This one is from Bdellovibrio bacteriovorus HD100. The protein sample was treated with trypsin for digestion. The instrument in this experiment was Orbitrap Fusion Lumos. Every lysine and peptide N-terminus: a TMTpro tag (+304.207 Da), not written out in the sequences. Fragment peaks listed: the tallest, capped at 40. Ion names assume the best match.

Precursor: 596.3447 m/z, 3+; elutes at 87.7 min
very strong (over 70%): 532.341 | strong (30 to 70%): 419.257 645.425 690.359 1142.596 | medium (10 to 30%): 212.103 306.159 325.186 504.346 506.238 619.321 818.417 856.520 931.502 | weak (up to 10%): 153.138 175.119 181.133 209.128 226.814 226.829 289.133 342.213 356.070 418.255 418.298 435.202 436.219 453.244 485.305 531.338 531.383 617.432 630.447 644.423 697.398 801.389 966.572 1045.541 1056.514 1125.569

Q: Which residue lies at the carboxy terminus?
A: It is arginine (R).

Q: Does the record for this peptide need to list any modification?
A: Modifications to report: none.

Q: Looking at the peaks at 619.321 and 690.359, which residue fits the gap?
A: Gap 71.038: alanine (A), residue mass 71.037.

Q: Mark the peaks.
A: 175.119: y(1) | 306.159: y(2) | 435.202: y(3) | 506.238: y(4) | 619.321: y(5) | 690.359: y(6) | 818.417: y(7) | 931.502: y(8) | 1045.541: y(9) | 1142.596: y(10) | 419.257: b(1) | 532.341: b(2) | 645.425: b(3) | 856.520: b(5) | 289.133: y(2)-17 | 801.389: y(7)-17 | 1125.569: y(10)-17 | 504.346: a(2) | 617.432: a(3) | 212.103: int PN | 325.186: int IPN | 453.244: int PNLQ

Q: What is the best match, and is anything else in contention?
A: NIIPNLQALAEMR (very high)

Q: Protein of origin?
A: Chemotaxis protein (B9G79_11460, A0A1Z3N9I8), residues 52 to 64.

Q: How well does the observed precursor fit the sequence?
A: The calculated m/z equals 596.3438; accordingly, the error equals +1.5 ppm.

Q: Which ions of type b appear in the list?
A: b1, b2, b3 and b5.